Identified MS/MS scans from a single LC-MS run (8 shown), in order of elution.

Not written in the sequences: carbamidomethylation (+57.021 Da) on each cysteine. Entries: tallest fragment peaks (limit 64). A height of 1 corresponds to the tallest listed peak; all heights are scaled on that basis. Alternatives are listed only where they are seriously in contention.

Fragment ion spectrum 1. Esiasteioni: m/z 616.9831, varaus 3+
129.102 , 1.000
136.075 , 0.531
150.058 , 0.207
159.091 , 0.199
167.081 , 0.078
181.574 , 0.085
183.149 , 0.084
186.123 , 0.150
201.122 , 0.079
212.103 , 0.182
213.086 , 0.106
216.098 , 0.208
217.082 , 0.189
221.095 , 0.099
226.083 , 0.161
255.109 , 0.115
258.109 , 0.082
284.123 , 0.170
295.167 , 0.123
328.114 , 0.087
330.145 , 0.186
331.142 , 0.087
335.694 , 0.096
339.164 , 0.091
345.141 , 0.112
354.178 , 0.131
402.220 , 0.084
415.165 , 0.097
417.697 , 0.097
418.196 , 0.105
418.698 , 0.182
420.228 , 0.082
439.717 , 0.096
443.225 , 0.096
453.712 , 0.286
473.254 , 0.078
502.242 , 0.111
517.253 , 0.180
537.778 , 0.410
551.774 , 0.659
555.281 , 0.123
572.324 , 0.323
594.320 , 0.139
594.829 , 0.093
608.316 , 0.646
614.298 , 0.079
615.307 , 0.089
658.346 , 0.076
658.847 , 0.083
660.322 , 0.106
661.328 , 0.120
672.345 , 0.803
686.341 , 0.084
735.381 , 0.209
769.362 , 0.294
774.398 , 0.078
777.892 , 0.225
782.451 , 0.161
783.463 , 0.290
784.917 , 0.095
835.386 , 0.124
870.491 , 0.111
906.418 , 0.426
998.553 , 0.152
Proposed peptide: RSANPQDHPVIQPNYL
Confidence in the match: 90%
PTMs: none
Theoretical neutral mass: 1847.9278 Da
Share of listed intensity explained: 34%
Stretches of unproven order: R1-D7, P13-N14, Y15-L16
Fragment assignments: 295.167 = y(2), 769.362 = b(7), 906.418 = b(8), 453.712 = b(8)++, 502.242 = b(9)++, 551.774 = b(10)++, 608.316 = b(11)++, 672.345 = b(12)++, 777.892 = b(14)++, 136.075 = Y immonium

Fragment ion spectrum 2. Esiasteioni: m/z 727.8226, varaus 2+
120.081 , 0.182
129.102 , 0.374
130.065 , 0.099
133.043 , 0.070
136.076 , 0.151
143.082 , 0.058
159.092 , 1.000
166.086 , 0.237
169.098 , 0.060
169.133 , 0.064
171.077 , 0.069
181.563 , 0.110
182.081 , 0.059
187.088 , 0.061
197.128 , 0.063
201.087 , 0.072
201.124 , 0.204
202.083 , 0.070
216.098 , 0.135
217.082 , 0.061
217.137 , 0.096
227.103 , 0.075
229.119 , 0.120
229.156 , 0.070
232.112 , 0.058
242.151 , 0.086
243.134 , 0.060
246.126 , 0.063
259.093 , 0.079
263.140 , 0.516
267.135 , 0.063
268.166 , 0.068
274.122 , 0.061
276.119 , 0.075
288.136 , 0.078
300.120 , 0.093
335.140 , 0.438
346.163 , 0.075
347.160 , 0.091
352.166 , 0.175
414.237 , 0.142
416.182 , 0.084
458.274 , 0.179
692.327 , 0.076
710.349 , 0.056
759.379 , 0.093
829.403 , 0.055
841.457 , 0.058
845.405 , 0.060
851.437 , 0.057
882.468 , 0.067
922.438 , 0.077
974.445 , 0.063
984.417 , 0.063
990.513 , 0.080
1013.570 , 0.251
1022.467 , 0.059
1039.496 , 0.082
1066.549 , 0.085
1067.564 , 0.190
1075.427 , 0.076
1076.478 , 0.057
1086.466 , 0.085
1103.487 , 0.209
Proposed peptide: AAKNM(ox)QNAEEWF
Confidence in the match: 90%
PTMs: oxidation on M5
Theoretical neutral mass: 1453.6296 Da
Share of listed intensity explained: 26%
Stretches of unproven order: K3-A8
Fragment assignments: 166.086 = y(1), 352.166 = y(2), 143.082 = b(2), 845.405 = b(8), 974.445 = b(9), 1103.487 = b(10), 1086.466 = b(10)-NH3, 120.081 = F immonium, 159.092 = W immonium

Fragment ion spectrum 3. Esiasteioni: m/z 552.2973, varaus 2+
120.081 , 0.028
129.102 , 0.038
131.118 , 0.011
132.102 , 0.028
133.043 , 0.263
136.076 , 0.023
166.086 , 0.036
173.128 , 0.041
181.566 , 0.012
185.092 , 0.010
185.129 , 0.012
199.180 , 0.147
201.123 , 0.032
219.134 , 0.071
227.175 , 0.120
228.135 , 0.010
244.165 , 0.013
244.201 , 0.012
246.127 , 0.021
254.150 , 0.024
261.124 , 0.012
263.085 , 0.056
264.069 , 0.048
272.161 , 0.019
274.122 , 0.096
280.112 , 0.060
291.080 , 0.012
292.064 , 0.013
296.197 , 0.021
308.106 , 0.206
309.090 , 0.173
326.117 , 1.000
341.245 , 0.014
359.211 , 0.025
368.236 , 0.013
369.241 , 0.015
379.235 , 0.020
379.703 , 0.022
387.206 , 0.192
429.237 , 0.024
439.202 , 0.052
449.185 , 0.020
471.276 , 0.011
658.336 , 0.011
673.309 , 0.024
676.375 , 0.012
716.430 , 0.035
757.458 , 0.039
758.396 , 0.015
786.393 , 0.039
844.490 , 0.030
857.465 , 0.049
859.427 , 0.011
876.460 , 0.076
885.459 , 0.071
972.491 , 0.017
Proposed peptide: GGLCERLVSL
Confidence in the match: 90%
PTMs: only the fixed ones
Theoretical neutral mass: 1102.5805 Da
Share of listed intensity explained: 21%
Stretches of unproven order: G1-L3, E5-R6
Fragment assignments: 132.102 = y(1), 219.134 = y(2), 716.430 = y(6), 876.460 = y(7), 228.135 = b(3), 673.309 = b(6), 786.393 = b(7), 885.459 = b(8), 972.491 = b(9), 201.123 = y(2)-H2O, 859.427 = y(7)-NH3, 758.396 = a(7), 857.465 = a(8), 133.043 = C(cam) immonium

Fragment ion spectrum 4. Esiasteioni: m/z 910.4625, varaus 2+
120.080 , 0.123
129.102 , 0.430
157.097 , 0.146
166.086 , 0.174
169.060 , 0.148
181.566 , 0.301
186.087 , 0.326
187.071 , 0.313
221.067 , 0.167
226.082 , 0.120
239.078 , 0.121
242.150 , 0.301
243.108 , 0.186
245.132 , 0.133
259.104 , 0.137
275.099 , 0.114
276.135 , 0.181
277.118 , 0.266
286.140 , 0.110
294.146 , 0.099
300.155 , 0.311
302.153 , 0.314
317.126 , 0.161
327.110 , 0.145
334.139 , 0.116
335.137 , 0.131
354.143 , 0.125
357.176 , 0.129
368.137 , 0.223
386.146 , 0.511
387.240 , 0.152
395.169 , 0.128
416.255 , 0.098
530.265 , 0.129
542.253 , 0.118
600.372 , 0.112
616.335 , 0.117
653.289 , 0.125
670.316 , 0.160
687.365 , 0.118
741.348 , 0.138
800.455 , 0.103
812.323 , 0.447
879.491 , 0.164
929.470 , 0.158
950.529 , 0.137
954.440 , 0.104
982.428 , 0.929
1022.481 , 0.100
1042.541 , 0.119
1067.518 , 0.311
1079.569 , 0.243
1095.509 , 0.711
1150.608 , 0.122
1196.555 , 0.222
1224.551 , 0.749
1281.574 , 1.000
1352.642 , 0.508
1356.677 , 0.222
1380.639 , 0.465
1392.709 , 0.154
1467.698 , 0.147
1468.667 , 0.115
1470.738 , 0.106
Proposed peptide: DALQNQAEASSKIIGQF
Confidence in the match: 99%
PTMs: none
Theoretical neutral mass: 1818.9112 Da
Share of listed intensity explained: 22%
Stretches of unproven order: D1-A2, S10-I13, I14-G15
Fragment assignments: 166.086 = y(1), 294.146 = y(2), 879.491 = y(8), 950.529 = y(9), 1079.569 = y(10), 1150.608 = y(11), 1392.709 = y(13), 187.071 = b(2), 300.155 = b(3), 542.253 = b(5), 670.316 = b(6), 741.348 = b(7), 1356.677 = b(13), 276.135 = y(2)-H2O, 277.118 = y(2)-NH3, 334.139 = y(3)-NH3, 169.060 = b(2)-H2O, 653.289 = b(6)-NH3, 120.080 = F immonium

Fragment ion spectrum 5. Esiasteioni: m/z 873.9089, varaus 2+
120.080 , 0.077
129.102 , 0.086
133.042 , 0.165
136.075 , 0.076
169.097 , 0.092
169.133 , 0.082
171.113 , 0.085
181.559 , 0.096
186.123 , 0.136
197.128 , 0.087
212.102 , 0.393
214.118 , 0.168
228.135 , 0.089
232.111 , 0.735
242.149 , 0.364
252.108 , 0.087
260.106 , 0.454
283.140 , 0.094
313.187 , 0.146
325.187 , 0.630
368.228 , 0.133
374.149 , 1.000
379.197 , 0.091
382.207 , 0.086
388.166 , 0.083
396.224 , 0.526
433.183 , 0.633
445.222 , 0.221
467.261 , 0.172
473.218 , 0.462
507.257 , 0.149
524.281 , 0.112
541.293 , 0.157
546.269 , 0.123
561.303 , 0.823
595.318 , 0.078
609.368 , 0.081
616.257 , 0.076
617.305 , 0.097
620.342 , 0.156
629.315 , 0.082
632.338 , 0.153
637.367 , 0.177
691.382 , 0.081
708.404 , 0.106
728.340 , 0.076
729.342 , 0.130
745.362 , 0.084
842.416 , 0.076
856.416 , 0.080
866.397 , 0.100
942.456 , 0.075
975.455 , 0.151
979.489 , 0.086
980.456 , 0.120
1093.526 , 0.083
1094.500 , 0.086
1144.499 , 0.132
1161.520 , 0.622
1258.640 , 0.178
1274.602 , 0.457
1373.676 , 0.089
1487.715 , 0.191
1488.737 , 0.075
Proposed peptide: CVNVLGETEQAIHNY
Confidence in the match: 99%
PTMs: only the fixed ones
Theoretical neutral mass: 1745.8043 Da
Share of listed intensity explained: 50%
Stretches of unproven order: C1-V2, G6-E7, T8-E9, H13-Y15
Fragment assignments: 433.183 = y(3), 546.269 = y(4), 617.305 = y(5), 745.362 = y(6), 975.455 = y(8), 1161.520 = y(10), 1274.602 = y(11), 1373.676 = y(12), 1487.715 = y(13), 260.106 = b(2), 374.149 = b(3), 473.218 = b(4), 728.340 = y(6)-NH3, 1144.499 = y(10)-NH3, 133.042 = a(1), 232.111 = a(2), 445.222 = a(4), 171.113 = internal-LG, 186.123 = internal-VN-CO, 214.118 = internal-VN, 252.108 = internal-HN, 313.187 = internal-VNV, 136.075 = Y immonium

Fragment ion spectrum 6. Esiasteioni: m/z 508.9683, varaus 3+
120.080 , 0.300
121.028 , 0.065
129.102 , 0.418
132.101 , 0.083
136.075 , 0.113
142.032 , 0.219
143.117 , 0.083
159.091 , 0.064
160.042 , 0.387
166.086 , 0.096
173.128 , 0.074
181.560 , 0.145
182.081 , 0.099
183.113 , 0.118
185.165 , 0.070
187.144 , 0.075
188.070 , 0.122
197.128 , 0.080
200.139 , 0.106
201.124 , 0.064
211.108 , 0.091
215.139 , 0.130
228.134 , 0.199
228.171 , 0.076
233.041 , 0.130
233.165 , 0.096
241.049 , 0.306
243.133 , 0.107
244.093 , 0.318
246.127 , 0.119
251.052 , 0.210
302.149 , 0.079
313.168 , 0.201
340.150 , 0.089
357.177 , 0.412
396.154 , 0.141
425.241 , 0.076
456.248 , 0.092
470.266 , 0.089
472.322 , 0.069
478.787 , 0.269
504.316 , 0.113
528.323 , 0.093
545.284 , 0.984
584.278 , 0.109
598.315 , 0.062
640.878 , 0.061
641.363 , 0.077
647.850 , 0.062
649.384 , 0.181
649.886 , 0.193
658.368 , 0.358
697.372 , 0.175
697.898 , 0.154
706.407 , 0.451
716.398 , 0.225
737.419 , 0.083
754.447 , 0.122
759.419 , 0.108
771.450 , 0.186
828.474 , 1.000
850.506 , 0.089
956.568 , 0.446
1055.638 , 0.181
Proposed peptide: INELVKGILPRSW
Confidence in the match: 99%
PTMs: none
Theoretical neutral mass: 1523.8824 Da
Share of listed intensity explained: 57%
Stretches of unproven order: P10-W13
Fragment assignments: 545.284 = y(4), 658.368 = y(5), 771.450 = y(6), 828.474 = y(7), 956.568 = y(8), 478.787 = y(8)++, 1055.638 = y(9), 528.323 = y(9)++, 649.384 = y(11)++, 706.407 = y(12)++, 228.134 = b(2), 357.177 = b(3), 470.266 = b(4), 754.447 = b(7), 640.878 = y(11)-NH3++, 697.898 = y(12)-NH3++, 211.108 = b(2)-NH3, 340.150 = b(3)-NH3, 737.419 = b(7)-NH3, 850.506 = b(8)-NH3, 200.139 = a(2), 215.139 = internal-EL-CO, 228.171 = internal-VK, 243.133 = internal-EL, 244.093 = internal-NE, 456.248 = internal-NELV, 159.091 = W immonium, 649.886 = y(11)++ 13C

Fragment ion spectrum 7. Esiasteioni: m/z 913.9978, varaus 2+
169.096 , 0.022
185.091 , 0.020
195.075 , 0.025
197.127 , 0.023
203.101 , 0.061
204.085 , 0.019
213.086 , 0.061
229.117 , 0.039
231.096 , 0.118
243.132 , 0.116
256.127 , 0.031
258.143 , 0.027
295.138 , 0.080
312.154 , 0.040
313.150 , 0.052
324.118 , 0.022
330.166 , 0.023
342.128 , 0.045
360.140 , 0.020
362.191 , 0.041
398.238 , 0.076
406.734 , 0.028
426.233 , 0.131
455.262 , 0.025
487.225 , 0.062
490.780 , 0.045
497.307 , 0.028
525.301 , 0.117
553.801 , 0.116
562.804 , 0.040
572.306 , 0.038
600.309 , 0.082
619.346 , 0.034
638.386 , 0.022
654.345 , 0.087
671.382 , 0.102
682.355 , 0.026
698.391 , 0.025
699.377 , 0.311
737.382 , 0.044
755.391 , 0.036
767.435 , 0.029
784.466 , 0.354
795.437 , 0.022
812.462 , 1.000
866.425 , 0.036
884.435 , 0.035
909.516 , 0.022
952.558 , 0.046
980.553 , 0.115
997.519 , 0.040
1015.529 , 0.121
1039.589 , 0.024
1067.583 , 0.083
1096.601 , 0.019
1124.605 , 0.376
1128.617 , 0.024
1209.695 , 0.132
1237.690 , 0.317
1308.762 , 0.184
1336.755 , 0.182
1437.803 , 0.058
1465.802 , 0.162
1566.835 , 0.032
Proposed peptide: RSNEIVLPASGLVETEL
Confidence in the match: 99%
PTMs: none
Theoretical neutral mass: 1825.9785 Da
Share of listed intensity explained: 88%
Stretches of unproven order: R1-E4, E16-L17
Fragment assignments: 362.191 = y(3), 1015.529 = y(10), 1128.617 = y(11), 487.225 = b(4), 600.309 = b(5), 699.377 = b(6), 812.462 = b(7), 909.516 = b(8), 455.262 = b(8)++, 980.553 = b(9), 490.780 = b(9)++, 1067.583 = b(10), 1124.605 = b(11), 562.804 = b(11)++, 1237.690 = b(12), 619.346 = b(12)++, 1336.755 = b(13), 1465.802 = b(14), 1566.835 = b(15), 243.132 = y(2)-H2O, 997.519 = y(10)-H2O, 682.355 = b(6)-NH3, 795.437 = b(7)-NH3, 553.801 = b(11)-H2O++, 671.382 = a(6), 784.466 = a(7), 952.558 = a(9), 1039.589 = a(10), 1209.695 = a(12), 1308.762 = a(13), 1437.803 = a(14), 169.096 = internal-PA, 203.101 = internal-ET-CO, 213.086 = internal-ET-H2O, 229.117 = internal-VE, 231.096 = internal-ET, 256.127 = internal-PAS, 258.143 = internal-SGL, 312.154 = internal-VET-H2O, 313.150 = internal-PASG, 330.166 = internal-VET, 342.128 = internal-ETE-H2O, 360.140 = internal-ETE, 426.233 = internal-PASGL, 525.301 = internal-PASGLV

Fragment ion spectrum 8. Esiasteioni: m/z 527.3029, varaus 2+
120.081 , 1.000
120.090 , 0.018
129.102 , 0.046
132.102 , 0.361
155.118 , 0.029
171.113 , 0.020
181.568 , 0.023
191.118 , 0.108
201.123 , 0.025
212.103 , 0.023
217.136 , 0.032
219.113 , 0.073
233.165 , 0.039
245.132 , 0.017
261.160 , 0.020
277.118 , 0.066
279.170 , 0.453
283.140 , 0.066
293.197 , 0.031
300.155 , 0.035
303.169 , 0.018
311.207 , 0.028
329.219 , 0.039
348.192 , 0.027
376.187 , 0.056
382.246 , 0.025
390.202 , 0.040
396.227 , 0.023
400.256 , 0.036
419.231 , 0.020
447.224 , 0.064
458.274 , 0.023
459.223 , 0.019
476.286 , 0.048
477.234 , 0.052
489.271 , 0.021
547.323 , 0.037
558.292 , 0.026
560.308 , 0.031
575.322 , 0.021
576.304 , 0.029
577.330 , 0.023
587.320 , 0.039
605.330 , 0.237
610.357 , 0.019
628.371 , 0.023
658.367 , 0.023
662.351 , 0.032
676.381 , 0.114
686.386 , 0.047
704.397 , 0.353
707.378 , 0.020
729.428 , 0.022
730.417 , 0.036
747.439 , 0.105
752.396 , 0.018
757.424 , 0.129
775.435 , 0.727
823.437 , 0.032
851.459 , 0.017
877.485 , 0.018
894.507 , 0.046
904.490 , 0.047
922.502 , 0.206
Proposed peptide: KSIFEVAFL
Confidence in the match: 99%
PTMs: none
Theoretical neutral mass: 1052.5906 Da
Share of listed intensity explained: 83%
Stretches of unproven order: K1-I3
Fragment assignments: 132.102 = y(1), 279.170 = y(2), 329.219 = b(3), 476.286 = b(4), 605.330 = b(5), 303.169 = b(5)++, 704.397 = b(6), 775.435 = b(7), 922.502 = b(8), 261.160 = y(2)-H2O, 560.308 = y(5)-H2O, 707.378 = y(6)-H2O, 311.207 = b(3)-H2O, 458.274 = b(4)-H2O, 587.320 = b(5)-H2O, 686.386 = b(6)-H2O, 757.424 = b(7)-H2O, 904.490 = b(8)-H2O, 577.330 = a(5), 747.439 = a(7), 894.507 = a(8), 171.113 = internal-VA, 191.118 = internal-AF-CO, 201.123 = internal-SI, 219.113 = internal-AF, 277.118 = internal-FE, 300.155 = internal-EVA, 348.192 = internal-SIF, 376.187 = internal-FEV, 390.202 = internal-IFE, 447.224 = internal-FEVA, 477.234 = internal-SIFE, 489.271 = internal-IFEV, 120.081 = F immonium

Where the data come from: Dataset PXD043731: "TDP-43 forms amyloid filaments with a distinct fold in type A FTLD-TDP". The biological material was derived from Homo sapiens. Protein digestion was performed with chymotrypsin. How were the spectra acquired? On Orbitrap Eclipse, using HCD.